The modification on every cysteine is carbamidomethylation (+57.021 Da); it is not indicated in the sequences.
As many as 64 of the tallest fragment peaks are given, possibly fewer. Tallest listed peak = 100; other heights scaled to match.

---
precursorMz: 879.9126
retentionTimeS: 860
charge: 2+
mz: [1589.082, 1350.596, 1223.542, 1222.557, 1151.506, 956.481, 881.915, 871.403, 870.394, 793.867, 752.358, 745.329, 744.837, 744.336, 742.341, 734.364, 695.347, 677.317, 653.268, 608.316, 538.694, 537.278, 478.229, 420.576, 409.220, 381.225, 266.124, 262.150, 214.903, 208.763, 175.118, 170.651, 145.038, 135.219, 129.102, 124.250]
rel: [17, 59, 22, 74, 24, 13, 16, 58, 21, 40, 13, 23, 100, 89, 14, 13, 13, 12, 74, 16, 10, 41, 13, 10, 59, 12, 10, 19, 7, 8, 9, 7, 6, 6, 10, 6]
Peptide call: TAVHQASGHQTYSESR
P(correct): 0.99
Mods: none
Formula: C72H111N25O27
Marked peaks: y(1) = 175.118, y(2) = 262.150, y(4) = 478.229, y(6) = 742.341, y(7) = 870.394, y(10) = 1151.506, y(11) = 1222.557, y(12) = 1350.596, y(13)^2 = 744.336, y(14)^2 = 793.867, b(4) = 409.220, b(5) = 537.278, b(6) = 608.316, b(7) = 695.347, b(8) = 752.358, b(8)-H2O = 734.364, a(4) = 381.225, precursor-NH3^2 = 871.403, int HQ = 266.124, y(13)^2+i = 744.837

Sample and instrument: Sample origin: Musa AAB Group. The sample: material: fruit pulp; extract: phenol extraction, ammonium acetate precipitation, tryptic digest. Digested with trypsin. Acquired on Q Exactive.